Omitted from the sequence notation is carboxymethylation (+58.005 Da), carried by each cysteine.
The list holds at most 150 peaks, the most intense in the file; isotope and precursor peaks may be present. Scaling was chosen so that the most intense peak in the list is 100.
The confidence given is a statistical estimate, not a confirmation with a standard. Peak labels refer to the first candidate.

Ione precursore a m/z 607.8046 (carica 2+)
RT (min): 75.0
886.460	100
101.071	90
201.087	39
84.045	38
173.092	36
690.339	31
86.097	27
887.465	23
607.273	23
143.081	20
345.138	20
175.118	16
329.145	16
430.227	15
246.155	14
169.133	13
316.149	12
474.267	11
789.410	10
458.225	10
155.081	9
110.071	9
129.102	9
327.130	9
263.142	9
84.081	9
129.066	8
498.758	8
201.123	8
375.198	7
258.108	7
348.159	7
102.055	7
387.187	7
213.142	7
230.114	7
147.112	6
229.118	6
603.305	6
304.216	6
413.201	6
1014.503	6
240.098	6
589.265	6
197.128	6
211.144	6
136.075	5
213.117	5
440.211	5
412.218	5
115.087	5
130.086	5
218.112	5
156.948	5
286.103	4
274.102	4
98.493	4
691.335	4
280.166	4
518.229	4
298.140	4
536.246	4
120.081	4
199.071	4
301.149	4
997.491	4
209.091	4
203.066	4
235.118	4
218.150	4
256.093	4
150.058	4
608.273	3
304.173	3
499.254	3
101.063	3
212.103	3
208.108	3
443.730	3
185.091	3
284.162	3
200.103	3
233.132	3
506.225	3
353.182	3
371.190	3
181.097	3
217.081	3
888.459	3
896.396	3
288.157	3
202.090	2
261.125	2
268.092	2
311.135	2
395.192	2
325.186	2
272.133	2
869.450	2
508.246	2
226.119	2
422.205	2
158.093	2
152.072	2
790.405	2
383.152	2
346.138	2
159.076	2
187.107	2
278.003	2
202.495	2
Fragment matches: y1 175.12, y2 246.16, y3 375.20, y4 474.27, y5 603.31, y6 690.34, y7 789.41, y8 886.46, y8++ 443.73, b2 201.09, b3 329.15, y1-NH3 158.09, y9-NH3 997.49, y9-H2O++ 498.76, b3-H2O 311.14, a2 173.09, a3 301.15, int VSE-H2O 298.14, int VSE 316.15, int QPV 325.19, int QPVS 412.22, int PVSE 413.20, Imm-E-H2O 84.05, Imm-Q 101.07, Imm-E 102.06, b2 isotope 202.09, y9-H2O++ isotope 499.25, y8 isotope 887.47
Assignment: AEQPVSEVEAR, very high, 99%
PTMs: none; Elemental formula: C50H83N15O20; Calculated monoisotopic mass: 1213.5939 Da; Backbone bonds with an ion: 9 of 10; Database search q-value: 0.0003; Measured neutral mass: 1213.595 Da; Cleavage: one end was not made by the enzyme

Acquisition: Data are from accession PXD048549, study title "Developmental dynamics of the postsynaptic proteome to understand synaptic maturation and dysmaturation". Species listed for the study: Callithrix jacchus and Mus musculus. Recorded for this sample: health: normal; time: adult; extract: postsynaptic density fraction. Digestion of the proteins employed trypsin. The instrument was Q Exactive HF-X, and the fragmentation method was HCD.